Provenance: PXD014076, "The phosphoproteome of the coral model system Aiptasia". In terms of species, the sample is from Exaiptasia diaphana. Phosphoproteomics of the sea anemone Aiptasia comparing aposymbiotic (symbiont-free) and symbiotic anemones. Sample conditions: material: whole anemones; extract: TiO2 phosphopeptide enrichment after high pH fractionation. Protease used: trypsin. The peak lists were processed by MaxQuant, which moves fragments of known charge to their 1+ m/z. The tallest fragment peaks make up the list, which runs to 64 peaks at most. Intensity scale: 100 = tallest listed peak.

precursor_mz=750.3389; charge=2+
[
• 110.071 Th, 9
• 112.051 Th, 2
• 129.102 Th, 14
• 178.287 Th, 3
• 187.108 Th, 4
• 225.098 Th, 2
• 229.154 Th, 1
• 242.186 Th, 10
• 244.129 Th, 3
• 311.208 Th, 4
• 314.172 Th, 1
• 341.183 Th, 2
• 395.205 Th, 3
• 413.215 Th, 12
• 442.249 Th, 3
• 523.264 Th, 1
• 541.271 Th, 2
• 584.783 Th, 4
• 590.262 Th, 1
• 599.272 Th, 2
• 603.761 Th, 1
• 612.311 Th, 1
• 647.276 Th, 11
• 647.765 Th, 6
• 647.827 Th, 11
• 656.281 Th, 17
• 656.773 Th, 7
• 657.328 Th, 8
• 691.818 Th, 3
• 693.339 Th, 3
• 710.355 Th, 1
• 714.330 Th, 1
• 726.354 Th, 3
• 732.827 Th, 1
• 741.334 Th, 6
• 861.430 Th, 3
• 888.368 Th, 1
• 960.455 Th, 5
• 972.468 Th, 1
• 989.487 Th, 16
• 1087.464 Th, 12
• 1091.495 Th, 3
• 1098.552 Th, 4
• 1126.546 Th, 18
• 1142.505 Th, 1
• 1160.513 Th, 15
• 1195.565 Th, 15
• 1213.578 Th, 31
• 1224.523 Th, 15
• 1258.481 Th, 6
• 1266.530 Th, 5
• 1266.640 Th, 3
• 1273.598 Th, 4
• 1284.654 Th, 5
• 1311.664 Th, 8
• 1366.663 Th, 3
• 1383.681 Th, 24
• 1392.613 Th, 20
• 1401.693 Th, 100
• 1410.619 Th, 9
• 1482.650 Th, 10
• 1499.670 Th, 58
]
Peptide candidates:
  KIS(ph)MSFNAQHSVA, probability 99%
Modified residues: phosphorylation on S3
Formula: C61H99N18O22PS
Theoretical neutral mass: 1498.6640 Da
Explained intensity: 55%
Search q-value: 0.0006
Protein match: DOCKER domain-containing protein (A0A913XVU0)
Protein positions: 1921-1933
Measured neutral mass: 1498.663 Da
Annotation: 413.22 is y4, 541.27 is y5, 612.31 is y6, 726.35 is y7, 960.46 is y9, 1091.50 is y10, 1258.48 is y11, 242.19 is b2, 888.37 is b7, 1087.46 is b9, 1224.52 is b10, 656.28 is b11(2+), 1410.62 is b12, 395.21 is y4-H2O, 523.26 is y5-H2O, 1160.51 is y11-H3PO4, 1273.60 is y12-H3PO4, 311.21 is b3-H3PO4, 442.25 is b4-H3PO4, 861.43 is b8-H3PO4, 989.49 is b9-H3PO4, 1126.55 is b10-H3PO4, 603.76 is b10-H2O(2+), 1213.58 is b11-H3PO4, 647.28 is b11-H2O(2+), 647.77 is b11-NH3(2+), 1392.61 is b12-H2O, 741.33 is p-H2O(2+), 1499.67 is p, 187.11 is internal-SV, 225.10 is internal-HS, 110.07 is imm H